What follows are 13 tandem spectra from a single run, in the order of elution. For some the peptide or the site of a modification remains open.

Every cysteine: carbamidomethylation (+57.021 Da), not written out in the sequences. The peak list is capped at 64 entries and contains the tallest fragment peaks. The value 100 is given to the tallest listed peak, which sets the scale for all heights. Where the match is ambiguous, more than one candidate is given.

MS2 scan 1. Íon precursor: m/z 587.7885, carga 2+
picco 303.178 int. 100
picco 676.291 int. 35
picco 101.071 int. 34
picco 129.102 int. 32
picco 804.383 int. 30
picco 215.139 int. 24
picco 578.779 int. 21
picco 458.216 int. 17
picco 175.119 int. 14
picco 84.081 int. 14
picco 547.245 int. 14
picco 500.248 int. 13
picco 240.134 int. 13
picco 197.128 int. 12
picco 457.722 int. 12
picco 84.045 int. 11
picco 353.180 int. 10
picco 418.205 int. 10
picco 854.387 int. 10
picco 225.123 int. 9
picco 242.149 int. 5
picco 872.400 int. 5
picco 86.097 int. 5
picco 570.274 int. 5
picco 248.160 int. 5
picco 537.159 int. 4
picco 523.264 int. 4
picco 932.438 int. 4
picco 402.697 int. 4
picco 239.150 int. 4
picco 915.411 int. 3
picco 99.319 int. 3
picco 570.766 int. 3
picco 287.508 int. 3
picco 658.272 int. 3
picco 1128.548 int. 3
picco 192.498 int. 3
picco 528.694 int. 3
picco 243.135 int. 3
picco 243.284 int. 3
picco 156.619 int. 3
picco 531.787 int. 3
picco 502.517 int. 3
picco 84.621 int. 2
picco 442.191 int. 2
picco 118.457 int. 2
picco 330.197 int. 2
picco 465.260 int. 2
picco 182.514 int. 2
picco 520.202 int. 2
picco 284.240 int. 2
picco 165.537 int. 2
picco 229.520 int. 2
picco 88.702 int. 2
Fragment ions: y1 +R 175.119; y2 +Q 303.178; y3 +D 418.205; y4 +E 547.245; y5 +E 676.291; y6 +K 804.383; y6 2+ 402.697; y7 +Q 932.438; y8 2+ +L 523.264; b2 +EL 243.135; b7 872.400; y5-H2O 658.272; y7-NH3 915.411; y7-H2O 2+ 457.722; y7-NH3 2+ 458.216; b2-H2O 225.123; b3-H2O 353.180; b7-H2O 854.387; a2 215.139; precursor-H2O 2+ 578.779; int LQ 242.149; imm. E-H2O 84.045; imm. K-NH3 84.081; imm. L/I 86.097; imm. Q 101.071
Candidates, best first:
  ELQKEEDQR (0.99)
Formula: C47H79N15O20
Calculated monoisotopic mass: 1173.5626 Da
Explained intensity: 74%
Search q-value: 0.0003
Neutral mass: 1173.562 Da

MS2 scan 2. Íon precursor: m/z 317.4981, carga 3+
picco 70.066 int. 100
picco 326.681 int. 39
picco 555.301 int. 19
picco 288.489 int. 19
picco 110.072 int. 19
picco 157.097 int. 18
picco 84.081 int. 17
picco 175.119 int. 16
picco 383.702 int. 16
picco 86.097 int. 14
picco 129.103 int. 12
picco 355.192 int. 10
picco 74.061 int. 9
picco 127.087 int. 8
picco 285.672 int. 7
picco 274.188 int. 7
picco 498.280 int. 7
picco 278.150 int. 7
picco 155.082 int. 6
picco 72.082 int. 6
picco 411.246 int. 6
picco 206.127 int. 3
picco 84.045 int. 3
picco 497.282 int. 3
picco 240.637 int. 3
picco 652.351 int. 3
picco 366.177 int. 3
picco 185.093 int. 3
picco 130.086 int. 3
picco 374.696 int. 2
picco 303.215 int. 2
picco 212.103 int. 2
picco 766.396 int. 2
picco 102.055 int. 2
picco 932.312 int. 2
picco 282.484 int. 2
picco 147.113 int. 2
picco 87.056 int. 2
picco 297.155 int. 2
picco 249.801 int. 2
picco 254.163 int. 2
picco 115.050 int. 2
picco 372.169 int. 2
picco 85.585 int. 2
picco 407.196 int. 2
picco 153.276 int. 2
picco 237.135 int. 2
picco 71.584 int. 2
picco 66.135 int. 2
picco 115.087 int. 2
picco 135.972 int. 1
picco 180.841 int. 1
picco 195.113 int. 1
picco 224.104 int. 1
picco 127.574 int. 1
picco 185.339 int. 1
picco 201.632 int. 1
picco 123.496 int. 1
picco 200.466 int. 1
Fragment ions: y1 +R 175.119; y2 +V 274.188; y3 +H 411.246; y3 2+ 206.127; y4 +S 498.280; y5 +G 555.301; y6 +P 652.351; y6 2+ 326.681; y7 2+ +G 355.192; y8 +G 766.396; y8 2+ 383.702; y9 3+ +P 288.489; b2 +SP 185.093; y4-H2O 2+ 240.637; y8-H2O 2+ 374.696; b3-H2O 224.104; a2 157.097; int GG-CO 87.056; int GG 115.050; int PG-CO 127.087; int PG 155.082; int PGG 212.103; int HV 237.135; int PGGPG 366.177; imm. P 70.066; imm. V 72.082; imm. H 110.072
Candidates, best first:
  SPGGPGSHVR (0.99)
Formula: C39H63N15O13
Calculated monoisotopic mass: 949.4730 Da
Explained intensity: 74%
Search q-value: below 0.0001
Neutral mass: 949.472 Da

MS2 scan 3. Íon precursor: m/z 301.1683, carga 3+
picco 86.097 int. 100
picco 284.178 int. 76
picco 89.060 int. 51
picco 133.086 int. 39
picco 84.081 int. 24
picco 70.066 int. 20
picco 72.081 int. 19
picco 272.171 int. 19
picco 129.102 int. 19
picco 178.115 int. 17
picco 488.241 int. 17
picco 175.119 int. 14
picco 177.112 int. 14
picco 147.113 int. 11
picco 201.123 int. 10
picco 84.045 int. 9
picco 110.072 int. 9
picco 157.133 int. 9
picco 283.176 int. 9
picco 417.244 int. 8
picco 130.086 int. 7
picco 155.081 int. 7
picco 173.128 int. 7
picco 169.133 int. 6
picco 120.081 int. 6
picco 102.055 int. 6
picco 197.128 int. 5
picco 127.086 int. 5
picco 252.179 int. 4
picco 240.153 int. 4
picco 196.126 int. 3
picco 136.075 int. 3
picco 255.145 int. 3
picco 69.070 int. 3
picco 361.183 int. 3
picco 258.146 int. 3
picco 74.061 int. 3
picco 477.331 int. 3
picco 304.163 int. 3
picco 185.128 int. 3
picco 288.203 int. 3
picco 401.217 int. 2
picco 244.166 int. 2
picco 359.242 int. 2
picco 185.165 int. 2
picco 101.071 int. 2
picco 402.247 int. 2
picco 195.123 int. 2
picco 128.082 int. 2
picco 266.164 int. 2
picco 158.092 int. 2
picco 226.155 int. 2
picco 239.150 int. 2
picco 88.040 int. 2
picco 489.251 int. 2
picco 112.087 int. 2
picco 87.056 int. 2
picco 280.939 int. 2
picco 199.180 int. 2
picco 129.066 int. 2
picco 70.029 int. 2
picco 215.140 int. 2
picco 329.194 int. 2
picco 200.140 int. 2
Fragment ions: y1 +K 147.113; y1 2+ 74.061; b2 +HK 266.164; y1-H2O 129.102; y1-NH3 130.086; y2-NH3 258.146; imm. V 72.081; imm. Q-NH3 84.045; imm. K-NH3 84.081; imm. D 88.040; imm. Q 101.071; imm. H 110.072; imm. F 120.081
Candidates, best first:
  HKFDVQK (0.45)
Neutral mass: 900.483 Da

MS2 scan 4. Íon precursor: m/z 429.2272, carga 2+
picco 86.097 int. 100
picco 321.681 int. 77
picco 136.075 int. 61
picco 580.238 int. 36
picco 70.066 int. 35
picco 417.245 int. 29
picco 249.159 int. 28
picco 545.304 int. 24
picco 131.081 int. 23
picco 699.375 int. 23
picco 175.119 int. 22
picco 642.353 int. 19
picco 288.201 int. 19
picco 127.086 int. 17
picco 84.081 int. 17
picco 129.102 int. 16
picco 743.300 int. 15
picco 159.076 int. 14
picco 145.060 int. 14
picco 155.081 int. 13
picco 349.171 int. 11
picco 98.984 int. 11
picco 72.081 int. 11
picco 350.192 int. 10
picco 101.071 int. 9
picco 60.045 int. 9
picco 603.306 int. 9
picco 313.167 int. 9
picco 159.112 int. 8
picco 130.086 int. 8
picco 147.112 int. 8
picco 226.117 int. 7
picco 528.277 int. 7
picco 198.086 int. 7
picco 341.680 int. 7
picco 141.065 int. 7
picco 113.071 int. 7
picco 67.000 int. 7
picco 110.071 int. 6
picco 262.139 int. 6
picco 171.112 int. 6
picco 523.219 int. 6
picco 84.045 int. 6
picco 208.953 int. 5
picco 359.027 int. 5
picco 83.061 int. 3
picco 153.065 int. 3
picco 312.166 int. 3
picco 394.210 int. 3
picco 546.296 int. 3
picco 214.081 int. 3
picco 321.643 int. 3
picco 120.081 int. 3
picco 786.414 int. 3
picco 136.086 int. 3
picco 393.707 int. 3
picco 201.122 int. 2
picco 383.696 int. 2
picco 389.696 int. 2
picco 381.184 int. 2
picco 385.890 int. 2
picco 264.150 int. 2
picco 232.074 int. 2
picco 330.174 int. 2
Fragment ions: y1 +R 175.119; y2 +I 288.201; y3 +E 417.245; y4 +Q 545.304; y5 +P 642.353; y5 2+ 321.681; y6 +G 699.375; y6 2+ 350.192; y7 +S 786.414; y7 2+ 393.707; b2 +AS 159.076; y4-NH3 528.277; y4-H2O 2+ 264.150; y5-NH3 2+ 313.167; y6-NH3 2+ 341.680; b2-H2O 141.065; b3-H2O 198.086; a2 131.081; int GP-CO 127.086; int SG 145.060; int GP 155.081; int PQ 226.117; imm. S 60.045; imm. P 70.066; imm. E-H2O 84.045; imm. L/I 86.097; imm. Q 101.071
Candidates, best first:
  ASGPQEIR (0.99)
Formula: C35H60N12O13
Calculated monoisotopic mass: 856.4403 Da
Explained intensity: 61%
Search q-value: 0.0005
Neutral mass: 856.440 Da

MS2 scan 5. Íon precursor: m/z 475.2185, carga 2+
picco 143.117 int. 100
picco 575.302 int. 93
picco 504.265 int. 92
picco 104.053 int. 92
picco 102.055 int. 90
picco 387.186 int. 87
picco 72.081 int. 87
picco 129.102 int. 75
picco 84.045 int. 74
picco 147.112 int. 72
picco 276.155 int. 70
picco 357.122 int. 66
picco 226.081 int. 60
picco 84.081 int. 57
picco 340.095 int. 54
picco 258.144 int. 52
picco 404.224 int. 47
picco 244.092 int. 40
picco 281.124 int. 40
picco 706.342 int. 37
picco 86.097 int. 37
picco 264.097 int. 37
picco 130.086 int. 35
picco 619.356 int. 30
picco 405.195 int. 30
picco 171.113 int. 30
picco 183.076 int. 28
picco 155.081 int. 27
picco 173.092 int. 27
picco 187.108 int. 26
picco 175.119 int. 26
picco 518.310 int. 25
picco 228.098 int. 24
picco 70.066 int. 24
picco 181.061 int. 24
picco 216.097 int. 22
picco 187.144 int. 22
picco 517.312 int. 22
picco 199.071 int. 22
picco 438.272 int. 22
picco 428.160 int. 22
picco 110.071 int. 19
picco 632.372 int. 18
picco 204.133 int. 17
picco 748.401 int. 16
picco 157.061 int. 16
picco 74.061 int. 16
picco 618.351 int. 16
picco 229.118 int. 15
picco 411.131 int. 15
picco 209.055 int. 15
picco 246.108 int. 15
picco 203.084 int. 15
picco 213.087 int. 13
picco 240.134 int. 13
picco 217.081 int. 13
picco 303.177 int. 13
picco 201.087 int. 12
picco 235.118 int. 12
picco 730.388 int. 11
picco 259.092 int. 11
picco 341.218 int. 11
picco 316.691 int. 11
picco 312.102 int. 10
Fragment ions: y1 +K 147.112; y2 +E 276.155; y3 +E 405.195; y4 +V 504.265; y5 +A 575.302; y6 +M 706.342; b2 +EN 244.092; y1-H2O 129.102; y1-NH3 130.086; y2-H2O 258.144; y3-H2O 387.186; b2-H2O 226.081; b3-H2O 357.122; b4-H2O 428.160; a1 102.055; a2 216.097; int AV-CO 143.117; int AV 171.113; int MA 203.084; int VE 229.118; int EE 259.092; imm. V 72.081; imm. E-H2O 84.045; imm. K-NH3 84.081; imm. M 104.053
Candidates, best first:
  ENMAVEEK (0.99)
Formula: C38H64N10O16S
Calculated monoisotopic mass: 948.4222 Da
Explained intensity: 63%
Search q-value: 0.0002
Neutral mass: 948.422 Da

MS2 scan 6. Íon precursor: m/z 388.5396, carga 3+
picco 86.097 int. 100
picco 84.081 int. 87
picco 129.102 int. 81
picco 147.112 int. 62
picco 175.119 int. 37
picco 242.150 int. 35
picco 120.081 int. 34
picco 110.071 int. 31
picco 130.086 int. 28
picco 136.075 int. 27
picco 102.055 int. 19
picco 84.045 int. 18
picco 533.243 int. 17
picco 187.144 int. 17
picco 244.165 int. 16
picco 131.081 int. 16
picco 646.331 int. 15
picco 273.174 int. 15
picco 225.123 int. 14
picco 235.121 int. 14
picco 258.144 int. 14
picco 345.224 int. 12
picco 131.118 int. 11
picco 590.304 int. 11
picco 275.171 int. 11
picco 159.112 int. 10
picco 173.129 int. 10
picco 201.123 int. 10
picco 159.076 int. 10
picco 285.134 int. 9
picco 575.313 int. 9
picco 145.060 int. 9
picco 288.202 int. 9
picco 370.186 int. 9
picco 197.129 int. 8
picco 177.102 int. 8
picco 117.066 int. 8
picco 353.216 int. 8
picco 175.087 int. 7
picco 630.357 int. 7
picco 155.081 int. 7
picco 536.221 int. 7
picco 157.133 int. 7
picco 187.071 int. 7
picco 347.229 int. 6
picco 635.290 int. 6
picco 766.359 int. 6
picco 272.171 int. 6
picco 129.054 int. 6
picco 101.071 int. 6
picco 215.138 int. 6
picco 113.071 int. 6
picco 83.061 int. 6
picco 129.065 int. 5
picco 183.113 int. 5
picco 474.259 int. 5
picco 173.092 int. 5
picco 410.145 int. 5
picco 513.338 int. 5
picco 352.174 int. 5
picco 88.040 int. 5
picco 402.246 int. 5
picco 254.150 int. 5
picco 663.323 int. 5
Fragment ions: y1 +K 147.112; y2 +P 244.165; y4 +TE 474.259; b2 +AS 159.076; y1-H2O 129.102; y1-NH3 130.086; a2 131.081; imm. E-H2O 84.045; imm. K-NH3 84.081; imm. L/I 86.097; imm. E 102.055; imm. H 110.071
Candidates, best first:
  ASPHSPLTEPK (0.90)
Formula: C51H82N14O17
Calculated monoisotopic mass: 1162.5982 Da
Explained intensity: 47%
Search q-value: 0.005
Neutral mass: 1162.597 Da

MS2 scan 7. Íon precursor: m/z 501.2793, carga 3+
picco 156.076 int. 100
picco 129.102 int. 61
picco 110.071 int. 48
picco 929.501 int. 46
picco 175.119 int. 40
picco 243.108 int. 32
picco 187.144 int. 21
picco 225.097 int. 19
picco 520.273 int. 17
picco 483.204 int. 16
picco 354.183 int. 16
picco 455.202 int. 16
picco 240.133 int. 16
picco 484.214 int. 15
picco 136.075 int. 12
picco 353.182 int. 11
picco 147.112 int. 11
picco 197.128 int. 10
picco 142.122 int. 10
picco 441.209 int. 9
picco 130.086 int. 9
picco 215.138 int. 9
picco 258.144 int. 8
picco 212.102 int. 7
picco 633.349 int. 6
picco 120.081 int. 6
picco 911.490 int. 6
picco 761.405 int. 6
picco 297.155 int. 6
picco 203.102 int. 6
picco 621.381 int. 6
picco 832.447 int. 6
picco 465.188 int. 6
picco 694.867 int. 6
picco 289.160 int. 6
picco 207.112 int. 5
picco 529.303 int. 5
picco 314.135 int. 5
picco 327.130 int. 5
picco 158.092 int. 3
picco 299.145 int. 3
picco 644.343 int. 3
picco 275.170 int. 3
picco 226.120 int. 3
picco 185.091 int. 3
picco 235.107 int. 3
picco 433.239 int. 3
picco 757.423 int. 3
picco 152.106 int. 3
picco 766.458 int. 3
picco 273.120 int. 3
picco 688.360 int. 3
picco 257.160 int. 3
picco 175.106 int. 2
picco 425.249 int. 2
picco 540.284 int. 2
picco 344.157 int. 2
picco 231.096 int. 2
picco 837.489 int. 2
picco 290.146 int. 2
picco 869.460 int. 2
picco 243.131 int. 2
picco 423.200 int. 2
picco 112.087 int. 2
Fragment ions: y1 +K 147.112; y2 +Q 275.170; y4 +GT 433.239; y5 +S 520.273; y6 +I 633.349; y8 +GA 761.405; y9 +A 832.447; y10 +P 929.501; y11 2+ +K 529.303; y13 2+ +TE 644.343; y14 2+ +T 694.867; b2 +IT 215.138; b9 869.460; y1-H2O 129.102; y1-NH3 130.086; y2-H2O 257.160; y2-NH3 258.144; y10-H2O 911.490; b2-H2O 197.128; a2 187.144; int PAGA 297.155
Candidates, best first:
  ITTEKPAGAISGTQK (0.99)
Formula: C64H112N18O23
Calculated monoisotopic mass: 1500.8148 Da
Explained intensity: 35%
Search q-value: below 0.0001
Neutral mass: 1500.816 Da

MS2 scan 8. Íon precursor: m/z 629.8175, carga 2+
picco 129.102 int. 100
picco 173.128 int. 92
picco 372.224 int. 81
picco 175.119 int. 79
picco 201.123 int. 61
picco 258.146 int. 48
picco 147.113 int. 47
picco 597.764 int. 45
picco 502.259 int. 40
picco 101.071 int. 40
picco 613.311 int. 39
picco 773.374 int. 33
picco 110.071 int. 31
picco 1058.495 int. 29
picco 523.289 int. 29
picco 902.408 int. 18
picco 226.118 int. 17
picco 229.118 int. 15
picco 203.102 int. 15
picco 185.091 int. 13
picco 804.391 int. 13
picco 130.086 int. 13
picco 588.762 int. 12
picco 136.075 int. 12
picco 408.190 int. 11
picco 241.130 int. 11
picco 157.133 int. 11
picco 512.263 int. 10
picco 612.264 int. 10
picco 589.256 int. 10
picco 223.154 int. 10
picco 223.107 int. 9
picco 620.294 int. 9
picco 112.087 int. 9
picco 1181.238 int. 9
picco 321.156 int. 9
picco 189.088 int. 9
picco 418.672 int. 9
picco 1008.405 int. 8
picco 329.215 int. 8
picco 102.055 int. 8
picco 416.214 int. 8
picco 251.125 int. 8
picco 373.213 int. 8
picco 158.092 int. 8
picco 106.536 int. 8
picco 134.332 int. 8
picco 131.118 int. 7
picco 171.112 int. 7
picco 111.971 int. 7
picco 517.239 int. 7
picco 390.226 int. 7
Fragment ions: y1 +K 147.113; y3 +PQ 372.224; y7 773.374; y8 +E 902.408; y10 +GV 1058.495; b2 +SL 201.123; b3 +G 258.146; y1-H2O 129.102; y1-NH3 130.086; a2 173.128; imm. Q 101.071; imm. E 102.055
Candidates, best first:
  SLGVESDAQPQK (0.99)
Formula: C52H87N15O21
Calculated monoisotopic mass: 1257.6201 Da
Explained intensity: 49%
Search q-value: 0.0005
Neutral mass: 1257.620 Da

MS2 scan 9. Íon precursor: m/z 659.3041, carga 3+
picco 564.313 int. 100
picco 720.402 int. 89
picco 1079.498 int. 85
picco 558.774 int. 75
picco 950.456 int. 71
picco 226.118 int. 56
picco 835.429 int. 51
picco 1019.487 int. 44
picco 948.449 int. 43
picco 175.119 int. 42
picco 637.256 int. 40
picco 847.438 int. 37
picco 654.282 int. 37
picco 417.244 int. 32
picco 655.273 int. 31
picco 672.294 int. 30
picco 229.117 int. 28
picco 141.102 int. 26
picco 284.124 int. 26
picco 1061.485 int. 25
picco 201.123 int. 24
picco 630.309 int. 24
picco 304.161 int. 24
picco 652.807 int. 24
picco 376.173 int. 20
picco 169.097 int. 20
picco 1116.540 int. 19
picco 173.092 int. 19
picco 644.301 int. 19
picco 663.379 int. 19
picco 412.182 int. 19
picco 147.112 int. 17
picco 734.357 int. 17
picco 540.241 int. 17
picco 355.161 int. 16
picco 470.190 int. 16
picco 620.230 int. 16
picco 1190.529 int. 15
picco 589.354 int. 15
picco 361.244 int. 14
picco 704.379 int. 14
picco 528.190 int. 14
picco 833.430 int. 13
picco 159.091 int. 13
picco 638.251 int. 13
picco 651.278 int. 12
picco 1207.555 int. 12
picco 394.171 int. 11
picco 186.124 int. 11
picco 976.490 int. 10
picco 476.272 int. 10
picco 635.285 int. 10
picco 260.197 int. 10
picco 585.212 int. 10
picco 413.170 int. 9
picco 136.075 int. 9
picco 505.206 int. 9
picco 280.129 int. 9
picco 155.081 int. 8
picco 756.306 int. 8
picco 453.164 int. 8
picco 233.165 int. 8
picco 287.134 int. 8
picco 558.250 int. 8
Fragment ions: y1 +R 175.119; y2 +E 304.161; y3 +I 417.244; y4 +F 564.313; y5 +V 663.379; y6 +G 720.402; y7 +D 835.429; y8 +D 950.456; y9 +E 1079.498; y10 +Q 1207.555; y11 2+ +P 652.807; b5 558.250; b6 +N 672.294; y2-NH3 287.134; y9-H2O 1061.485; y10-NH3 1190.529; b4-H2O 412.182; b5-H2O 540.241; b6-H2O 654.282; b6-NH3 655.273; b7-H2O 2+ 376.173; a6 644.301; int GK 186.124; int PQ 226.118; int PQE 355.161; int PQED 470.190; int PQEDD 585.212
Candidates, best first:
  EGKDQNPQEDDGVFIER (0.99)
Formula: C82H126N24O33
Calculated monoisotopic mass: 1974.8919 Da
Explained intensity: 56%
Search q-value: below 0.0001
Neutral mass: 1974.890 Da

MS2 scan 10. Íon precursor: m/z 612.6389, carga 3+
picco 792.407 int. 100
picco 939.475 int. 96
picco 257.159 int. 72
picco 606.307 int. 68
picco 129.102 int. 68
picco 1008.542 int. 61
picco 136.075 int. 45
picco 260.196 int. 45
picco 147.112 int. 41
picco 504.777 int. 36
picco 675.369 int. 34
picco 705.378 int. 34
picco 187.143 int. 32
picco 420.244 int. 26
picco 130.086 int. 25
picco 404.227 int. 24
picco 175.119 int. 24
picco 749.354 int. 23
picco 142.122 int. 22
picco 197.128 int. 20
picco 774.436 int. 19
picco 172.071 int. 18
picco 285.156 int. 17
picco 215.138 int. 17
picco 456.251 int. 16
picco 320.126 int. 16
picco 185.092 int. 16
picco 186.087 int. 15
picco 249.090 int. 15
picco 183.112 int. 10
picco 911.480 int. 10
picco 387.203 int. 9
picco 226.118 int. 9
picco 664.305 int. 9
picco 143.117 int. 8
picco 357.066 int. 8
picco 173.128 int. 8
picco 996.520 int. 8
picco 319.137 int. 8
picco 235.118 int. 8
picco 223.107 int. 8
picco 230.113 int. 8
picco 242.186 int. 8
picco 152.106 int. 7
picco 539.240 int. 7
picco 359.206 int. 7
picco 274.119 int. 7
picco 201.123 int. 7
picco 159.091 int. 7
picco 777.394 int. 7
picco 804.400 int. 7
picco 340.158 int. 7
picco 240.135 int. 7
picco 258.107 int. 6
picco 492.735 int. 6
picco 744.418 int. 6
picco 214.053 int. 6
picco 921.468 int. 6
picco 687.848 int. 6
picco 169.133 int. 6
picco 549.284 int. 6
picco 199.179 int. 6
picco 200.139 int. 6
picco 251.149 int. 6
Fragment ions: y1 +K 147.112; y2 +L 260.196; y6 675.369; y7 +V 774.436; y8 +H 911.480; y8 2+ 456.251; y9 +P 1008.542; y9 2+ 504.777; b2 +LT 215.138; y1-H2O 129.102; y1-NH3 130.086; y2-H2O 242.186; b2-H2O 197.128; a2 187.143; int TM(ox)A 320.126; imm. Y 136.075
Candidates, best first:
  LTTM(ox)AMYPHVTQADLK (0.50)
  LTTMAM(ox)YPHVTQADLK (0.40)
These differ only in where the modification sits.
Neutral mass: 1834.895 Da
Likely interfering peptide: GGGLFSVGETTAK, 2+, precursor 612.32. Ions: b3 172.071; b4 285.156; y4 420.244; y5 549.284; y6 606.307; y7 705.378; y8 792.407; y9 939.475

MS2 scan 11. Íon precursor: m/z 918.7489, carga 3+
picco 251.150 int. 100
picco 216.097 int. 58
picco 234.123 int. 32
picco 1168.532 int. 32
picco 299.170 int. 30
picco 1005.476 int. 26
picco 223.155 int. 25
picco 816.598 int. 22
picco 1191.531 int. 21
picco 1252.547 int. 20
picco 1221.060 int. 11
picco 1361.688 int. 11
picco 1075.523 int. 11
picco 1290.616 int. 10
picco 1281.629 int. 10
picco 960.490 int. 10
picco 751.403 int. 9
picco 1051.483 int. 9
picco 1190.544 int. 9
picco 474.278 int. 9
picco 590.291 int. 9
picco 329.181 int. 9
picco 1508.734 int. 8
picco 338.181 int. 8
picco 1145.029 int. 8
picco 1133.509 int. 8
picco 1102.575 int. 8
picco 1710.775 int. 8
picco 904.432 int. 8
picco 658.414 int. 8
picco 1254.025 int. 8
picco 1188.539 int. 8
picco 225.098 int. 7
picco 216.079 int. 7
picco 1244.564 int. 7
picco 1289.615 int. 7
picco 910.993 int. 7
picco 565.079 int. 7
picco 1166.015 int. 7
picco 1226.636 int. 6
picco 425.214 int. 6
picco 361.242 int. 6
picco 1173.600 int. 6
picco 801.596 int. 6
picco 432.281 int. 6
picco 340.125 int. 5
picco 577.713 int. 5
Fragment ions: y3 +IWR 474.278; y9 960.490; y10 +D 1075.523; y11 +D 1190.544; y12 +V 1289.615; y23 2+ 1252.547; b2 +LH 251.150; b3 +S 338.181; b4 +S 425.214; a2 223.155; y12 isotope 1290.616
Candidates, best first:
  LHSSPQM(ox)AAQHNM(ox)VDDGSGGVEIWR (0.90)
Formula: C114H176N36O40S2
Calculated monoisotopic mass: 2753.2286 Da
Explained intensity: 33%
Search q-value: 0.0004
Neutral mass: 2753.225 Da

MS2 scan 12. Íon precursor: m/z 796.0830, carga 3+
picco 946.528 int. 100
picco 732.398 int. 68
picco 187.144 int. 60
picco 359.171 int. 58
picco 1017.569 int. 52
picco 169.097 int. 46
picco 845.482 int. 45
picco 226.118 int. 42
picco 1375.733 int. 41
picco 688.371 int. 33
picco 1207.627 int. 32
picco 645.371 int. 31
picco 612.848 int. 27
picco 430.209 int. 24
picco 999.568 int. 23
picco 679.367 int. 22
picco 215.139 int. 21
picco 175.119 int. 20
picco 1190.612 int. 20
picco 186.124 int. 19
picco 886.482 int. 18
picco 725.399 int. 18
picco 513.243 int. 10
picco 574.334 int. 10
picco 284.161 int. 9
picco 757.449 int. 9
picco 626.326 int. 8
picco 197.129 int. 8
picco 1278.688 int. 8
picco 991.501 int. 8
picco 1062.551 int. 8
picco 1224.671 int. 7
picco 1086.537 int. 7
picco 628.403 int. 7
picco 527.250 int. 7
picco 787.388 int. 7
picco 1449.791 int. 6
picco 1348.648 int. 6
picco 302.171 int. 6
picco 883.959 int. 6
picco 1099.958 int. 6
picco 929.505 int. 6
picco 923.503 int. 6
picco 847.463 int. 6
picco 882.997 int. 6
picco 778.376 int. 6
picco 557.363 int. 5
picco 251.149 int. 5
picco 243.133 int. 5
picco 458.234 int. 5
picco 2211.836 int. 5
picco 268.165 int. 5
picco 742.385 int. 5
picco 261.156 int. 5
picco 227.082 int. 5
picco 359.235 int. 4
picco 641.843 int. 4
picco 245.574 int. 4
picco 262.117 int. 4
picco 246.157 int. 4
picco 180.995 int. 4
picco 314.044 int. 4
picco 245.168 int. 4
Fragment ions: y5 557.363; y6 +A 628.403; y7 +E 757.449; y8 +E 886.482; y9 +L 999.568; y11 +PQ 1224.671; y11 2+ 612.848; y14 +PGA 1449.791; y14 2+ 725.399; y12-NH3 1278.688
Candidates, best first:
  TSSSSLTSSVPGAPQLEEAPLTVK (0.90)
Formula: C102H172N26O39
Calculated monoisotopic mass: 2385.2275 Da
Explained intensity: 12%
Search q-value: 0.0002
Neutral mass: 2385.227 Da

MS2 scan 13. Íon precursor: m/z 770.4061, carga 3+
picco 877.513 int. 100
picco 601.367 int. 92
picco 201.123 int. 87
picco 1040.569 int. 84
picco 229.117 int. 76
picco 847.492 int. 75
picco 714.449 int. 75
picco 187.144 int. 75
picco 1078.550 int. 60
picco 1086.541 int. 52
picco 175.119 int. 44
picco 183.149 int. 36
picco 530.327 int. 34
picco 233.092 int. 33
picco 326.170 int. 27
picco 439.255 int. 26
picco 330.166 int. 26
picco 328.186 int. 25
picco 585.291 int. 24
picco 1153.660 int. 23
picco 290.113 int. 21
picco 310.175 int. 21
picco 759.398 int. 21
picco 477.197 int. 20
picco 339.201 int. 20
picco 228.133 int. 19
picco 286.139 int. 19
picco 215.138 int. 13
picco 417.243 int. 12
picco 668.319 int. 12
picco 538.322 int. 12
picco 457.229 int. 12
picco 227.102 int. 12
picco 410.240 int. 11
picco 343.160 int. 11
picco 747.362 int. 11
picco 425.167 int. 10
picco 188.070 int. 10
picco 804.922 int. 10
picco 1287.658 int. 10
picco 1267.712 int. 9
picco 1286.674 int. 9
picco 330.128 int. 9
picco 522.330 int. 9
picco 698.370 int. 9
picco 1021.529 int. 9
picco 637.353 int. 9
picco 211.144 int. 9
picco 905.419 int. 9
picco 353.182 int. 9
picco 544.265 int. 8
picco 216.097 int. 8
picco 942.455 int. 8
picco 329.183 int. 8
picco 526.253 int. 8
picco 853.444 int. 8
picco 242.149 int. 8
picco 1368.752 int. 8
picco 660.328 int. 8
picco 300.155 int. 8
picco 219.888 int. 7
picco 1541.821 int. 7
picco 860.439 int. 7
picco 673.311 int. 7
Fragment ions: y1 +R 175.119; y3 +IE 417.243; y4 +L 530.327; y5 +A 601.367; y6 +L 714.449; y7 +Y 877.513; y7 2+ 439.255; y8 +Y 1040.569; y9 +L 1153.660; y10 +N 1267.712; y11 +T 1368.752; b2 +DI 229.117; b3 +V 328.186; b4 +E 457.229; b6 +AG 585.291; b7 +L 698.370; b3-H2O 310.175; a2 201.123; int TN 216.097; int NL 228.133; int AGL 242.149; int VEA 300.155; int TNL 329.183
Candidates, best first:
  DIVEAGLAGDTNLYYLALIER (0.99)
Formula: C104H165N25O34
Calculated monoisotopic mass: 2308.1951 Da
Explained intensity: 52%
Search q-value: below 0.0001
Neutral mass: 2308.196 Da

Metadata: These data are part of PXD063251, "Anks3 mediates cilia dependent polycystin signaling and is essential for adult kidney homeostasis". Taxonomy: Mus musculus. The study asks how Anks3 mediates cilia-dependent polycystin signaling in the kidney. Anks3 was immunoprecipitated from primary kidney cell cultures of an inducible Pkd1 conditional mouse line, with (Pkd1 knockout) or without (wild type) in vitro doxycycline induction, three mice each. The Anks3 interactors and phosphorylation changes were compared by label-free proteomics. Sample details: strain: Pkd1 flox/flox; Pax8rtTA; TetOCre; material: primary kidney cell culture; extract: anti-Anks3 immunoprecipitate, 75 kDa gel band. Protein cleavage by trypsin. The instrument in this experiment was Q Exactive Plus.